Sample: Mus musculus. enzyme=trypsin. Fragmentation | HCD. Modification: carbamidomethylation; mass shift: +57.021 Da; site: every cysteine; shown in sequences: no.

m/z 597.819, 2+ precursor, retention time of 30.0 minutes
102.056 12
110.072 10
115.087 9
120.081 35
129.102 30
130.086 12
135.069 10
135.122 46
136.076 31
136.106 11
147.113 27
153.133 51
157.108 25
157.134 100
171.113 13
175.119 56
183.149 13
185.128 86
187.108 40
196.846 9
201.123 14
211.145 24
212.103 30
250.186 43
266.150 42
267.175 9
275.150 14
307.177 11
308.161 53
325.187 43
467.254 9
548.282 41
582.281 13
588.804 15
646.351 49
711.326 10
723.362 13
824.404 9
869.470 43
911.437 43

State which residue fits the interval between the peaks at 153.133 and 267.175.
The residue matching the gap of 114.042 is asparagine (N), residue mass 114.043.

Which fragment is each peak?
mz,ion
153.133,y1
267.175,y2
467.254,y4
582.281,y5
711.326,y6
824.404,y7
911.437,y8
185.128,b2
135.122,y1-H2O
136.106,y1-NH3
157.134,a2
588.804,p-H2O 2+
102.056,imm E

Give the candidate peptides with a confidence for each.
1. IAVSIEDEANK[Label:13C(6)] (prob. 99%)

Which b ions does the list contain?
b2.

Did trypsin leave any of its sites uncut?
It has none.